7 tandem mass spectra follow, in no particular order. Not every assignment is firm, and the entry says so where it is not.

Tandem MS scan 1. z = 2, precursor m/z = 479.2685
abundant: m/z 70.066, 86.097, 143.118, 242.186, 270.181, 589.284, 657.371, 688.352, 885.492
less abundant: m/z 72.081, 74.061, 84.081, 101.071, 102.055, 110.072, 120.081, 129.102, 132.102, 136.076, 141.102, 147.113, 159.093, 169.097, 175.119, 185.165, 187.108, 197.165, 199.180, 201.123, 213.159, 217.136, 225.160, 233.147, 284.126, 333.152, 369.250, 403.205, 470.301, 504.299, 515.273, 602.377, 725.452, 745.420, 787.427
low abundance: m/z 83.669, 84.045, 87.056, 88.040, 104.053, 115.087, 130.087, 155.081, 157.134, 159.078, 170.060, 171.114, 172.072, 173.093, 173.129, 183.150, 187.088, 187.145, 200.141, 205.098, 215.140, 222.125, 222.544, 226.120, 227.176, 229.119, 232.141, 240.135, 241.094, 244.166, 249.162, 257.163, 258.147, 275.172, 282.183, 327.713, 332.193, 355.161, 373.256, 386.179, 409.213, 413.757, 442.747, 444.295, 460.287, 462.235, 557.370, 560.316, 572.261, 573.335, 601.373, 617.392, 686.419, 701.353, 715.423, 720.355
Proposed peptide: [Carbamidomethyl]-LVVWGGNR
P(correct): 0.85
Calculated monoisotopic mass: 956.5192 Da | Error: +3.4 ppm | Share of listed intensity explained: 53% | Cleavages seen: 5 of 7 | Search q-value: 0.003
Peaks accounted for: 175.119 (y1), 403.205 (y4), 589.284 (y5), 688.352 (y6), 787.427 (y7), 171.114 (b1), 270.181 (b2), 369.250 (b3), 386.179 (y4-NH3), 572.261 (y5-NH3), 143.118 (a1), 242.186 (a2), 172.072 (internal-GN), 72.081 (imm V), 86.097 (imm L/I), 87.056 (imm N), 159.093 (imm W)

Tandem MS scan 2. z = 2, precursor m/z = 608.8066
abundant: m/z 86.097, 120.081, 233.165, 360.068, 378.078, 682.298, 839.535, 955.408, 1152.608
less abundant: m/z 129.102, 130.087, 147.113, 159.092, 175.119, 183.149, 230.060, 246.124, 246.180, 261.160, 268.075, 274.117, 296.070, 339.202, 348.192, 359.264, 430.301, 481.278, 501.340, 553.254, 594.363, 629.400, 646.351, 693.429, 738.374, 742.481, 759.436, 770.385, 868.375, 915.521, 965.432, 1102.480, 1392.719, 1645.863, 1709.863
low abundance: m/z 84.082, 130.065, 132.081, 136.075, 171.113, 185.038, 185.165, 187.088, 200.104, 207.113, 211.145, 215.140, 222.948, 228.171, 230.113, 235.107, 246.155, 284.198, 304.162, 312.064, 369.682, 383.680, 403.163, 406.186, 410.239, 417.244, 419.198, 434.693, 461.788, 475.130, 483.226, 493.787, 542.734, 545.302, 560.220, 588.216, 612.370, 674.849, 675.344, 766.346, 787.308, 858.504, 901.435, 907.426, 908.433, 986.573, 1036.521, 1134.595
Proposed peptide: C[Pyro-carbamidomethyl]SM[Oxidation]PLQAALVK
P(correct): 0.75
Peaks accounted for: 147.113 (y1), 246.180 (y2), 359.264 (y3), 430.301 (y4), 501.340 (y5), 629.400 (y6), 742.481 (y7), 839.535 (y8), 986.573 (y9), 493.787 (y9²⁺), 378.078 (b3), 475.130 (b4), 588.216 (b5), 787.308 (b7), 129.102 (y1-H2O), 130.087 (y1-NH3), 228.171 (y2-H2O), 612.370 (y6-NH3), 461.788 (y9-CH4SO²⁺), 360.068 (b3-H2O), 560.220 (a5), 284.198 (internal-ALV), 339.202 (internal-PLQ), 410.239 (internal-PLQA), 481.278 (internal-PLQAA), 594.363 (internal-PLQAAL), 84.082 (imm K-NH3), 86.097 (imm L/I)

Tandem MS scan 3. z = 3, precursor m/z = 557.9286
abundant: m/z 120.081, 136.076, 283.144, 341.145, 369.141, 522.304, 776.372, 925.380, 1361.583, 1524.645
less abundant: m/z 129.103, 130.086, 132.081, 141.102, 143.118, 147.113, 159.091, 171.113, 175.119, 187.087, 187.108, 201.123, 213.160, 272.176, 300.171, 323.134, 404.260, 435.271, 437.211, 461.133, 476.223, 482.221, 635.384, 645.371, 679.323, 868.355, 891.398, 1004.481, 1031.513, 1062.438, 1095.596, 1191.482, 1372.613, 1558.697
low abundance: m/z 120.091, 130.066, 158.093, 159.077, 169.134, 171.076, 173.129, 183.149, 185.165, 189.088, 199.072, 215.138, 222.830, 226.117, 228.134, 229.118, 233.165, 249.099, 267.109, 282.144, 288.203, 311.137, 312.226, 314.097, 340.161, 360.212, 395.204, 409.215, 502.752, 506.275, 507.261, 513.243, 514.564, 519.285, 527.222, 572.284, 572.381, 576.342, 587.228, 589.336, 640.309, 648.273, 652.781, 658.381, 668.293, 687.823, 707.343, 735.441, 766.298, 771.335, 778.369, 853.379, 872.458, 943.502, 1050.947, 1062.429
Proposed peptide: LWD[Dehydrated]DGVIDPC[Carbamidomethyl]DTRK
P(correct): 0.45
Other contenders: LWDD[Dehydrated]GVIDPC[Carbamidomethyl]DTRK, 0.45
The fragments leave the site open.
Peaks accounted for (first sequence): 147.113 (y1), 404.260 (y3), 519.285 (y4), 679.323 (y5), 340.161 (y5²⁺), 776.372 (y6), 891.398 (y7), 1004.481 (y8), 1372.613 (y12), 1558.697 (y13), 300.171 (b2), 129.103 (y1-H2O), 130.086 (y1-NH3), 572.284 (y10-NH3²⁺), 771.335 (y13-NH3²⁺), 272.176 (a2), 369.141 (internal-D[Dehydrated]DGV), 159.091 (imm W)

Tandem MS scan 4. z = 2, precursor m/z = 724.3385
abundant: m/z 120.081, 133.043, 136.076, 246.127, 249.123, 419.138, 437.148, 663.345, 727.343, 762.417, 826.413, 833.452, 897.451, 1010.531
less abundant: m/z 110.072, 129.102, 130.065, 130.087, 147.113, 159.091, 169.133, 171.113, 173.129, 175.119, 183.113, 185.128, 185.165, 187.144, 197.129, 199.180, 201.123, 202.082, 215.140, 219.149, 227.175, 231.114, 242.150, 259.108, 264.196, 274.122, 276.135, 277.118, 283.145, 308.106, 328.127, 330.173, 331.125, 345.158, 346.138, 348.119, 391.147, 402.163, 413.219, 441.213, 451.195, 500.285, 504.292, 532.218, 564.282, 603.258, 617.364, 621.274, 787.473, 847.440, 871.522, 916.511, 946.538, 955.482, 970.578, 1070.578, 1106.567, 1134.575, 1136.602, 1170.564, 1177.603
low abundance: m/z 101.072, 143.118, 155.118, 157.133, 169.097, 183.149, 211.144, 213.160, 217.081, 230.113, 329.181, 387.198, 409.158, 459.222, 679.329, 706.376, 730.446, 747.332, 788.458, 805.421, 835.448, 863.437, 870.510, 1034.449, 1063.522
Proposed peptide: EFC[Carbamidomethyl]IAVYLM[Oxidation]ER with an M+1 precursor
P(correct): 0.99
Calculated monoisotopic mass: 1445.6683 Da | Share of listed intensity explained: 66% | Cleavages seen: 8 of 10 | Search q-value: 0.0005
Peaks accounted for: 175.119 (y1), 451.195 (y3), 564.282 (y4), 727.343 (y5), 826.413 (y6), 897.451 (y7), 1010.531 (y8), 1170.564 (y9), 277.118 (b2), 437.148 (b3), 621.274 (b5), 387.198 (y3-CH4SO), 500.285 (y4-CH4SO), 663.345 (y5-CH4SO), 762.417 (y6-CH4SO), 833.452 (y7-CH4SO), 946.538 (y8-CH4SO), 1106.567 (y9-CH4SO), 259.108 (b2-H2O), 419.138 (b3-H2O), 532.218 (b4-H2O), 603.258 (b5-H2O), 249.123 (a2), 409.158 (a3), 143.118 (internal-AV-CO), 157.133 (internal-IA-CO), 171.113 (internal-AV), 185.128 (internal-IA), 246.127 (internal-C[Carbamidomethyl]I-CO), 274.122 (internal-C[Carbamidomethyl]I), 308.106 (internal-FC[Carbamidomethyl]), 345.158 (internal-C[Carbamidomethyl]IA), 120.081 (imm F), 133.043 (imm C(cam)), 136.076 (imm Y)

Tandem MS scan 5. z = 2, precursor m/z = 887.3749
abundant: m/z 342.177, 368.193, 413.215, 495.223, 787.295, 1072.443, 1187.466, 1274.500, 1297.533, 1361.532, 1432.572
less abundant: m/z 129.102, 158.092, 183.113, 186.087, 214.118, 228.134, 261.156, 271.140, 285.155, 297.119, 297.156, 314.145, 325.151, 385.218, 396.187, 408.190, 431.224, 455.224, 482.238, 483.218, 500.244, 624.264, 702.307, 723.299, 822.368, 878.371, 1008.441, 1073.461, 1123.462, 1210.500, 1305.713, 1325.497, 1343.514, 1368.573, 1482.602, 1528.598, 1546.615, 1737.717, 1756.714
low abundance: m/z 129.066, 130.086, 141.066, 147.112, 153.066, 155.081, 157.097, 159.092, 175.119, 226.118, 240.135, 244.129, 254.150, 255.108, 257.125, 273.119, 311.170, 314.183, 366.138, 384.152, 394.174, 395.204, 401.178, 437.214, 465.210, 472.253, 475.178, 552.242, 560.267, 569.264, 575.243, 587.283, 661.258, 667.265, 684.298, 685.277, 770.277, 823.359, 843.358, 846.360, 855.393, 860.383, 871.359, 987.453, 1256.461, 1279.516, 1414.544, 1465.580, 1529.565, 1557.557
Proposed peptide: AGVNASSDWVM[Dioxidation]ESM[Oxidation]NK
P(correct): 0.90
Calculated monoisotopic mass: 1772.7345 Da | Error: +0.4 ppm | Share of listed intensity explained: 78% | Cleavages seen: 13 of 15 | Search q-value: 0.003
Peaks accounted for: 147.112 (y1), 261.156 (y2), 408.190 (y3), 495.223 (y4), 624.264 (y5), 787.295 (y6), 1072.443 (y8), 1187.466 (y9), 1274.500 (y10), 1361.532 (y11), 1432.572 (y12), 1546.615 (y13), 129.066 (b2), 228.134 (b3), 342.177 (b4), 413.215 (b5), 500.244 (b6), 587.283 (b7), 702.307 (b8), 987.453 (b10), 1279.516 (b12), 129.102 (y1-H2O), 130.086 (y1-NH3), 244.129 (y2-NH3), 431.224 (y4-CH4SO), 560.267 (y5-CH4SO), 723.299 (y6-CH4SO), 822.368 (y7-CH4SO), 1008.441 (y8-CH4SO), 1210.500 (y10-CH4SO), 1297.533 (y11-CH4SO), 1343.514 (y11-H2O), 1368.573 (y12-CH4SO), 1528.598 (y13-H2O), 325.151 (b4-NH3), 395.204 (b5-H2O), 396.187 (b5-NH3), 482.238 (b6-H2O), 483.218 (b6-NH3), 569.264 (b7-H2O), 684.298 (b8-H2O), 685.277 (b8-NH3), 871.359 (b9-NH3), 314.183 (a4), 385.218 (a5), 472.253 (a6), 878.371 (precursor-H2O²⁺), 157.097 (internal-GV), 158.092 (internal-NA-CO), 186.087 (internal-NA), 214.118 (internal-VN), 255.108 (internal-NAS-H2O), 271.140 (internal-GVN), 273.119 (internal-NAS), 285.155 (internal-VNA), 159.092 (imm W)

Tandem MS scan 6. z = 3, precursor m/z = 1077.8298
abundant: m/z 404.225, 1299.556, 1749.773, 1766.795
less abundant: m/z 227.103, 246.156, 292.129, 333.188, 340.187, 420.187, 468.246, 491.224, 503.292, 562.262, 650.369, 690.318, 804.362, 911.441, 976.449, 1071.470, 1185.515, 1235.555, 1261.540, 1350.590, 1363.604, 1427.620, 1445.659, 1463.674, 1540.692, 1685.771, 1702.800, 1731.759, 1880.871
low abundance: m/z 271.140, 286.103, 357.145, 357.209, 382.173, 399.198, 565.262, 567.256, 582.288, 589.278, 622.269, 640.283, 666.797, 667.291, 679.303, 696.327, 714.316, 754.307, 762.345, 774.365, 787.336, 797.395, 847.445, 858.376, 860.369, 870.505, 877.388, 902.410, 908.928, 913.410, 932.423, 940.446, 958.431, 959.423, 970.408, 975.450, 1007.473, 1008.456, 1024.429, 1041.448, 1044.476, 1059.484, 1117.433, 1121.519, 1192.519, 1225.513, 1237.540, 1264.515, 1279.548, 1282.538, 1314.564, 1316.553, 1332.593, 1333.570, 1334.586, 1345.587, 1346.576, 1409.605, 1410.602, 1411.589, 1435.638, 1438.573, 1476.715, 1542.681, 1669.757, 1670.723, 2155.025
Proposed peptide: YQQAAQNATTDSALPELQNNC[Carbamidomethyl]NM[Oxidation]FVASAR with an M+2 precursor
P(correct): 0.99
Calculated monoisotopic mass: 3228.4564 Da | Share of listed intensity explained: 81% | Cleavages seen: 24 of 28 | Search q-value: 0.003
Peaks accounted for: 246.156 (y2), 333.188 (y3), 404.225 (y4), 503.292 (y5), 650.369 (y6), 797.395 (y7), 399.198 (y7²⁺), 911.441 (y8), 1071.470 (y9), 1185.515 (y10), 1299.556 (y11), 1427.620 (y12), 714.316 (y12²⁺), 1540.692 (y13), 1669.757 (y14), 1766.795 (y15), 940.446 (y16²⁺), 292.129 (b2), 420.187 (b3), 491.224 (b4), 562.262 (b5), 690.318 (b6), 804.362 (b7), 976.449 (b9), 1192.519 (b11), 1279.548 (b12), 1350.590 (b13), 1463.674 (b14), 847.445 (y8-CH4SO), 1007.473 (y9-CH4SO), 1121.519 (y10-CH4SO), 1235.555 (y11-CH4SO), 1282.538 (y11-NH3), 1409.605 (y12-H2O), 1410.602 (y12-NH3), 762.345 (y13-NH3²⁺), 1702.800 (y15-CH4SO), 1749.773 (y15-NH3), 787.336 (b7-NH3), 858.376 (b8-NH3), 958.431 (b9-H2O), 959.423 (b9-NH3), 1059.484 (b10-H2O), 1261.540 (b12-H2O), 1332.593 (b13-H2O), 1333.570 (b13-NH3), 1445.659 (b14-H2O), 227.103 (internal-PE), 271.140 (internal-QAA), 340.187 (internal-LPE), 468.246 (internal-PELQ), 582.288 (internal-PELQN), 696.327 (internal-PELQNN)

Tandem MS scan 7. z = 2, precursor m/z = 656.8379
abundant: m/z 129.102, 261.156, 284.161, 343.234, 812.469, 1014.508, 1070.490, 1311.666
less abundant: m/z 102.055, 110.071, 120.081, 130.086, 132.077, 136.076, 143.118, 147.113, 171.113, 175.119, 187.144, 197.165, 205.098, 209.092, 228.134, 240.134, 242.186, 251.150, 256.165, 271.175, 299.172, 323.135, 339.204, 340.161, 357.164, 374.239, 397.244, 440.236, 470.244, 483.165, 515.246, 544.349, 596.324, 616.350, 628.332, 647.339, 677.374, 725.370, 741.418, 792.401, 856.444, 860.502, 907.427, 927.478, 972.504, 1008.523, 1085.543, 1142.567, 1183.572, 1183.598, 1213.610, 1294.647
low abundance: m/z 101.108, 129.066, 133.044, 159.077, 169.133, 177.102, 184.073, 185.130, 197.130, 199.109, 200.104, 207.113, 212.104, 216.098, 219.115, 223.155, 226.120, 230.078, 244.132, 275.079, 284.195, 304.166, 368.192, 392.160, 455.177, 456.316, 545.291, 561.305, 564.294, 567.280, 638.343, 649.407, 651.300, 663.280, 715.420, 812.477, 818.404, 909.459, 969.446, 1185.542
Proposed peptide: VAGASADILDAAE[Dehydrated]K
P(correct): 0.70
Other contenders: VAGASADILD[Dehydrated]AAEK, 0.20
The fragments leave the site open.
Peaks accounted for (first sequence): 147.113 (y1), 515.246 (y5), 628.332 (y6), 741.418 (y7), 856.444 (y8), 927.478 (y9), 1014.508 (y10), 1085.543 (y11), 1142.567 (y12), 1213.610 (y13), 171.113 (b2), 228.134 (b3), 299.172 (b4), 129.102 (y1-H2O), 130.086 (y1-NH3), 240.134 (y2-H2O), 909.459 (y9-H2O), 368.192 (b5-H2O), 143.118 (a2), 271.175 (a4), 200.104 (internal-AGA), 216.098 (internal-GAS), 101.108 (imm K)

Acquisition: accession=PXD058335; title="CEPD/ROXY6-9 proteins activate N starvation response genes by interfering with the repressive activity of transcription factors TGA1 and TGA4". Derived from Arabidopsis thaliana. Peptides were generated by digestion with trypsin. The instrument used was Q Exactive HF. Peaks come from MaxQuant's processed lists, in which most multiply charged fragments are given as 1+.